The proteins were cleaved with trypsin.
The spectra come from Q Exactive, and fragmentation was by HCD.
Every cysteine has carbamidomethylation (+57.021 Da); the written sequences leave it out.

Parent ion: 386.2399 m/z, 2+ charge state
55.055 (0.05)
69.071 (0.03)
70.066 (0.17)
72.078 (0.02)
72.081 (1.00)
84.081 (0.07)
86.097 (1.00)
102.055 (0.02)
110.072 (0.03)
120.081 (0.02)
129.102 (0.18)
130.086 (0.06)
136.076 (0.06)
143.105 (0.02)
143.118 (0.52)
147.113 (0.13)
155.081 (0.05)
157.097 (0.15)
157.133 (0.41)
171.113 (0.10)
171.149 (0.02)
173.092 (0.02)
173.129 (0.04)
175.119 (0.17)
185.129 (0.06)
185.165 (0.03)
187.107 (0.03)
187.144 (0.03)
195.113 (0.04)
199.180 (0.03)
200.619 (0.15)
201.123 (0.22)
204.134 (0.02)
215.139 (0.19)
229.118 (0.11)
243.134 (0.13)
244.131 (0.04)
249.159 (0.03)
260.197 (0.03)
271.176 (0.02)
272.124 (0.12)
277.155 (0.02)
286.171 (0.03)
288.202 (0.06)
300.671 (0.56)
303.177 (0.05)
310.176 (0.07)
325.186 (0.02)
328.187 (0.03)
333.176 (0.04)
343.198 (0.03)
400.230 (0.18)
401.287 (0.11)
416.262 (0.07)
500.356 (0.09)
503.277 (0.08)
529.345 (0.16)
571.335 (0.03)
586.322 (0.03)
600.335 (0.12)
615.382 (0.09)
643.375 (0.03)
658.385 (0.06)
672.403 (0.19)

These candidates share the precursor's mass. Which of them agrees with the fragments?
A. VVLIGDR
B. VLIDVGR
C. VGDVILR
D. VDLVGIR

Best fit: C
Number of matched b and y ions: 2 for A, 2 for B, 8 for C and 4 for D.

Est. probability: 0.99
Peak identities: 72.081 is Imm-V | 86.097 is Imm-L/I | 129.102 is a2 | 157.097 is b2 | 175.119 is y1 | 244.131 is a3 | 271.176 is y2-NH3 | 272.124 is b3 | 288.202 is y2 | 328.187 is internal DVI | 401.287 is y3 | 500.356 is y4 | 615.382 is y5 | 672.403 is y6